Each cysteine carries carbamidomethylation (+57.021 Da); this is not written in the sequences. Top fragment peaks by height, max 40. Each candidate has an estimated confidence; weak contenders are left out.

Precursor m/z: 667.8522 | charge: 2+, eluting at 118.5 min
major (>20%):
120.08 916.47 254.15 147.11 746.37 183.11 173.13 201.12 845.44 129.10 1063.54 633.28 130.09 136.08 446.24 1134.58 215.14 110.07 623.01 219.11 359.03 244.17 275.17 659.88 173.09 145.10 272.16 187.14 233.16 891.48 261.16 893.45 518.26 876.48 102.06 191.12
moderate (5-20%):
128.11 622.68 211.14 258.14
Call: VTAFAVLDQDQK
Confidence: 0.99
Could also be: none
Calculated mass: 1333.6878 Da | Mass error: +1.5 ppm | Source protein: Adenosine kinase (ADK, P55263) | Residues: 296-307 | Protein's organism: Homo sapiens | Stretches of unproven order: V1-T2, Q9-D10
Peak identities: 120.08 F immonium, 129.10 y1-H2O, 130.09 y1-NH3, 145.10 TA-CO internal, 147.11 y1, 173.09 TA internal, 173.13 a2, 183.11 b2-H2O, 191.12 AF-CO internal, 201.12 b2, 219.11 AF internal, 244.17 a3, 254.15 b3-H2O, 258.14 y2-NH3, 272.16 b3, 275.17 y2, 518.26 y4, 633.28 y5, 746.37 y6, 845.44 y7, 916.47 y8, 1063.54 y9, 1134.58 y10

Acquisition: The biological source of the sample is Homo sapiens. Recorded for this sample: method: Q Exactive, LC-MS/MS. The technique used to fragment the peptides was HCD.